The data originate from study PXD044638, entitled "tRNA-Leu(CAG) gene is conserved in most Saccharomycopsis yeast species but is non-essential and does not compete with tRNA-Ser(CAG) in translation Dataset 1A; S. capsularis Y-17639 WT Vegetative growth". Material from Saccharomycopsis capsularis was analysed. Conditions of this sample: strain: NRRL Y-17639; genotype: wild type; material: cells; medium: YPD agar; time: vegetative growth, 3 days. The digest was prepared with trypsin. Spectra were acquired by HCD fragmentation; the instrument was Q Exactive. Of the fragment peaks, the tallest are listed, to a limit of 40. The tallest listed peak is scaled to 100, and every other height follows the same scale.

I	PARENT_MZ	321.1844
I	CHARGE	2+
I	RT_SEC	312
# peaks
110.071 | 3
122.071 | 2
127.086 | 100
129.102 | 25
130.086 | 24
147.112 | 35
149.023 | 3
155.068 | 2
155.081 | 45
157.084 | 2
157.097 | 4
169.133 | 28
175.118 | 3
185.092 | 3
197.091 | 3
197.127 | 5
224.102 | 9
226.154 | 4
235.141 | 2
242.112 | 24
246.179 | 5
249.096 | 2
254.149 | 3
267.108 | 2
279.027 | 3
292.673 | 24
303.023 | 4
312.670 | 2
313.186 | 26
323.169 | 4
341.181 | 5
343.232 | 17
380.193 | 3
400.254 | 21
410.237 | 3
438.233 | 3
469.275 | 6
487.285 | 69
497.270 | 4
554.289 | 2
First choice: GPSGPVK
Chance of being right: 99%
Other possibilities: none found
Modifications: none; Formula: C28H48N8O9; Calculated mass: 640.3544 Da; Error: -0.3 ppm; Share of listed intensity explained: 86%; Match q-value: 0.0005; Protein match: Histone H1 (DASC09_015890, A0AAV5QHY9); Position in protein: 76-82; Neutral mass: 640.354 Da
Interpreted peaks: y1 = 147.11 | y2 = 246.18 | y3 = 343.23 | y4 = 400.25 | y5 = 487.29 | y6 2+ = 292.67 | b2 = 155.08 | b3 = 242.11 | y1-H2O = 129.10 | y1-NH3 = 130.09 | y5-H2O = 469.28 | y5-H2O 2+ = 235.14 | b3-H2O = 224.10 | a2 = 127.09 | prec-NH3 2+ = 312.67 | internal PS-CO = 157.10 | internal PV-CO = 169.13 | internal PS = 185.09 | internal PV = 197.13 | internal GPV = 254.15 | internal SGPV = 341.18 | internal PSGPV = 438.23